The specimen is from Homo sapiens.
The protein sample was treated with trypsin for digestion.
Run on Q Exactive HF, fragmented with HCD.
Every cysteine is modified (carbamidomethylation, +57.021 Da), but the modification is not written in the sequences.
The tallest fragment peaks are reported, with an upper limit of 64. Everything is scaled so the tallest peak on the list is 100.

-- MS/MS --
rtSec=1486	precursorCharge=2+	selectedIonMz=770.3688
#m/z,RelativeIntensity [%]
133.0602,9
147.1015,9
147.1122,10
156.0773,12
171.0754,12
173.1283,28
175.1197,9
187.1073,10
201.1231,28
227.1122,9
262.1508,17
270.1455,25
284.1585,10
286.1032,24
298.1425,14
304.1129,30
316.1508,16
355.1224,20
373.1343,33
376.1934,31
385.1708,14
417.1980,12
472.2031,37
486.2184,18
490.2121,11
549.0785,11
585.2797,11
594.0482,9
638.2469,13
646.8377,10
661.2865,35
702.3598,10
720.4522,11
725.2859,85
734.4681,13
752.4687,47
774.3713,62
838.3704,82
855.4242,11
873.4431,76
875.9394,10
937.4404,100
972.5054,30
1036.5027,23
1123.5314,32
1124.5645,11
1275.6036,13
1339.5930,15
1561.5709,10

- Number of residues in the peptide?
  Residues: 14.

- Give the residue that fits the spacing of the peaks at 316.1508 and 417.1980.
  Difference 101.0472, in line with threonine (T) (residue mass 101.0477).

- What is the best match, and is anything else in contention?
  {"ISDTSVVLSM[Oxidation]DNSR": "99%"}

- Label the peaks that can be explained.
  a2 at 173.1283; y1 at 175.1197; internal SV at 187.1073; b2 at 201.1231; y2 at 262.1508; internal SDT-H2O at 286.1032; b3-H2O at 298.1425; internal SDT at 304.1129; b3 at 316.1508; y3 at 376.1934; b4 at 417.1980; b5-H2O at 486.2184; b6-H2O at 585.2797; y5 at 638.2469; y6-CH4SO at 661.2865; b7 at 702.3598; y6 at 725.2859; y7-CH4SO at 774.3713; y7 at 838.3704; y8-CH4SO at 873.4431; y8 at 937.4404; y9-CH4SO at 972.5054; y9 at 1036.5027; y10 at 1123.5314; y12 at 1339.5930

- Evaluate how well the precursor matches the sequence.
  The theoretical m/z is 770.3696, which gives an error of -1.0 ppm.